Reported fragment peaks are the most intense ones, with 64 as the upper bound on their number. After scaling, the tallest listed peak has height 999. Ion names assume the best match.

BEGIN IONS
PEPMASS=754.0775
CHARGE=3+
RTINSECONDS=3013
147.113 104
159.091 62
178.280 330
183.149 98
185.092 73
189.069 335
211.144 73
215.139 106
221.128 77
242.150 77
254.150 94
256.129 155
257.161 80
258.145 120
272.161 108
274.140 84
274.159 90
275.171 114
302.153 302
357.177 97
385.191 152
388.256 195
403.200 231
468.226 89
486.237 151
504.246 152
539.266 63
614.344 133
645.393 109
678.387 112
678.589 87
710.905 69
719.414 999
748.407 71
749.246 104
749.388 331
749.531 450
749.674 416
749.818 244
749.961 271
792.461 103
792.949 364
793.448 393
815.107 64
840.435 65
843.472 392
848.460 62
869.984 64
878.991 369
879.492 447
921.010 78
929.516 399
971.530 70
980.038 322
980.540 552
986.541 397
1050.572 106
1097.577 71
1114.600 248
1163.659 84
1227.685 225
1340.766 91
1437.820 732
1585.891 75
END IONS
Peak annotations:
- 147.113: y1
- 183.149: internal PI-CO
- 189.069: b2
- 211.144: internal PI
- 215.139: internal IT
- 242.150: internal LQ
- 254.150: internal GIT-H2O
- 256.129: internal TTA-H2O
- 257.161: y2-H2O
- 258.145: y2-NH3
- 272.161: internal GIT
- 274.140: internal TTA
- 274.159: a3
- 275.171: y2
- 302.153: b3
- 385.191: b4-H2O
- 388.256: y3
- 403.200: b4
- 486.237: b5-H2O
- 504.246: b5
- 614.344: y11^2+
- 645.393: y6
- 710.905: y13-NH3^2+
- 719.414: y13^2+
- 748.407: prec-NH3^3+
- 792.461: y7
- 792.949: y14^2+
- 793.448: y14^2+ isotope
- 843.472: y15^2+
- 869.984: y16-H2O^2+
- 878.991: y16^2+
- 879.492: y16^2+ isotope
- 921.010: y17-NH3^2+
- 929.516: y8
- 971.530: y18-NH3^2+
- 980.038: y18^2+
- 980.540: y18^2+ isotope
- 986.541: y9
- 1097.577: y10-NH3
- 1114.600: y10
- 1227.685: y11
- 1340.766: y12
- 1437.820: y13
Call: MGITTATFPILQGHFSAVLQK
Certainty: 0.99
Calculated monoisotopic mass: 2259.2086 Da
Mass error: +0.9 ppm
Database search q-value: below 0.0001
Source protein: Fanconi anemia group J protein (BRIP1, Q9BX63)
Residues: 480-500
Order not shown by the fragments: M1-G2, S16-V18

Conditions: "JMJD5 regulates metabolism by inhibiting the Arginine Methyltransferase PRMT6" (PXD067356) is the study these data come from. The study covers Homo sapiens and Mus musculus. Conditions of this sample: genotype: JMJD5 wild type. The digestion used trypsin. Fragmentation by HCD; spectra measured on Orbitrap Fusion Lumos.